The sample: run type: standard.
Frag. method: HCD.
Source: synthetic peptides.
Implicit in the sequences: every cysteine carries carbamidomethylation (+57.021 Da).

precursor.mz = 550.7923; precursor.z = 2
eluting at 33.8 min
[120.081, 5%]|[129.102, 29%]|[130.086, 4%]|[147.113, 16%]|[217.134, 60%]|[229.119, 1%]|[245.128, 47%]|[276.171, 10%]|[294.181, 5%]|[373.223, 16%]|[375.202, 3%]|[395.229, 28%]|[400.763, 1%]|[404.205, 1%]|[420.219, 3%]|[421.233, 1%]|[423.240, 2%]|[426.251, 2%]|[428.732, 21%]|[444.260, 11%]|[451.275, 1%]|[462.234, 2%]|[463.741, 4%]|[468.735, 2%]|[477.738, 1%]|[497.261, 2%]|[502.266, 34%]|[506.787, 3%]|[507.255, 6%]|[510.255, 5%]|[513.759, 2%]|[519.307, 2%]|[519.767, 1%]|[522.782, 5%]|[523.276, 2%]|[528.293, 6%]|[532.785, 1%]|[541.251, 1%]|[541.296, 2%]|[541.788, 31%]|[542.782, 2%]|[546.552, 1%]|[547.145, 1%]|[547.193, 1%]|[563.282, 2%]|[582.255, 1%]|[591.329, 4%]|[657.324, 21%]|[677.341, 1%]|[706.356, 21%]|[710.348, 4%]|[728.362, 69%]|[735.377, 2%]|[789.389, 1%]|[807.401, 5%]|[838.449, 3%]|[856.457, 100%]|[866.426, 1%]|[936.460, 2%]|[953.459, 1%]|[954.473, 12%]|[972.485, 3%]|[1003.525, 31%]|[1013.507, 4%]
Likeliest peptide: PFKAFDTFK [99%]
PTMs: none | Calculated mass: 1099.5702 Da | Error: -0.2 ppm | Explained intensity: 90% | Stretches of unproven order: none
Annotated peaks: 120.081 (F immonium) | 129.102 (y1-H2O) | 130.086 (y1-NH3) | 147.113 (y1) | 217.134 (a2) | 245.128 (b2) | 276.171 (y2-H2O) | 294.181 (y2) | 373.223 (b3) | 395.229 (y3) | 404.205 (b7^2) | 420.219 (y7-NH3^2) | 426.251 (b4-H2O) | 428.732 (y7^2) | 444.260 (b4) | 462.234 (int. KAFD) | 468.735 (b8-H2O^2) | 477.738 (b8^2) | 502.266 (y8^2) | 510.255 (y4) | 541.788 (p-H2O^2) | 591.329 (b5) | 657.324 (y5) | 706.356 (b6) | 710.348 (y6-H2O) | 728.362 (y6) | 789.389 (b7-H2O) | 807.401 (b7) | 838.449 (y7-H2O) | 856.457 (y7) | 936.460 (b8-H2O) | 954.473 (b8) | 1003.525 (y8)